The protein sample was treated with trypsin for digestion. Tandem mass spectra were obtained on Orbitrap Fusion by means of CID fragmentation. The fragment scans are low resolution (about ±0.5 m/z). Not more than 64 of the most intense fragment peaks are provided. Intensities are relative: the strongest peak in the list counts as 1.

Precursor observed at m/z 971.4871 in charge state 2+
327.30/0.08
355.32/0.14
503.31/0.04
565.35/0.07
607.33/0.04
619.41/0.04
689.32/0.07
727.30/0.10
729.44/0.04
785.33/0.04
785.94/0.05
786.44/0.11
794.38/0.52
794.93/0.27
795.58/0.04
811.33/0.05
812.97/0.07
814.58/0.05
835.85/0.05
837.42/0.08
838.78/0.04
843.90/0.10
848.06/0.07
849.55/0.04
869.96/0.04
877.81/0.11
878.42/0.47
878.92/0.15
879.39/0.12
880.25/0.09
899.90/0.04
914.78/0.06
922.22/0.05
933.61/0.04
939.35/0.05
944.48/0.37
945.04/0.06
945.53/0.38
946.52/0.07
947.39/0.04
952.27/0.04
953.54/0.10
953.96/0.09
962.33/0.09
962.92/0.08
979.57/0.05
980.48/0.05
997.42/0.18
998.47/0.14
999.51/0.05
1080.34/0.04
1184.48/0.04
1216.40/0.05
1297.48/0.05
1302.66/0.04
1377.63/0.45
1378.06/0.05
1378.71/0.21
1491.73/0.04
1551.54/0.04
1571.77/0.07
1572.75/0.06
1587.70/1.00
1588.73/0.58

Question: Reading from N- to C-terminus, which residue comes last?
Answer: Residue: arginine (R).

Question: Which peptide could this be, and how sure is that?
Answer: ALAVPLPTNLDTESESER [0.99]

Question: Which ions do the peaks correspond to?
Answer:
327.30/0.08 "a4"
355.32/0.14 "b4"
503.31/0.04 "y4-NH3"
565.35/0.07 "b6"
607.33/0.04 "y5"
619.41/0.04 "?"
689.32/0.07 "y12^2+"
727.30/0.10 "?"
729.44/0.04 "?"
785.33/0.04 "?"
785.94/0.05 "?"
786.44/0.11 "?"
794.38/0.52 "y14^2+"
794.93/0.27 "?"
795.58/0.04 "?"
811.33/0.05 "?"
812.97/0.07 "?"
814.58/0.05 "?"
835.85/0.05 "?"
837.42/0.08 "y7"
838.78/0.04 "?"
843.90/0.10 "y15^2+"
848.06/0.07 "?"
849.55/0.04 "a9"
869.96/0.04 "?"
877.81/0.11 "?"
878.42/0.47 "?"
878.92/0.15 "?"
879.39/0.12 "?"
880.25/0.09 "?"
899.90/0.04 "?"
914.78/0.06 "?"
922.22/0.05 "?"
933.61/0.04 "?"
939.35/0.05 "?"
944.48/0.37 "?"
945.04/0.06 "?"
945.53/0.38 "?"
946.52/0.07 "?"
947.39/0.04 "?"
952.27/0.04 "?"
953.54/0.10 "?"
953.96/0.09 "?"
962.33/0.09 "p-H2O^2+"
962.92/0.08 "?"
979.57/0.05 "?"
980.48/0.05 "?"
997.42/0.18 "?"
998.47/0.14 "?"
999.51/0.05 "?"
1080.34/0.04 "?"
1184.48/0.04 "?"
1216.40/0.05 "?"
1297.48/0.05 "?"
1302.66/0.04 "?"
1377.63/0.45 "y12"
1378.06/0.05 "?"
1378.71/0.21 "?"
1491.73/0.04 "?"
1551.54/0.04 "?"
1571.77/0.07 "?"
1572.75/0.06 "?"
1587.70/1.00 "y14"
1588.73/0.58 "y14 13C"

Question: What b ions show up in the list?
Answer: b4 and b6.

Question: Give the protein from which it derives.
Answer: EF-hand domain-containing protein (AB1Y20_000849, A0AB34KAX5), residues 608 to 625.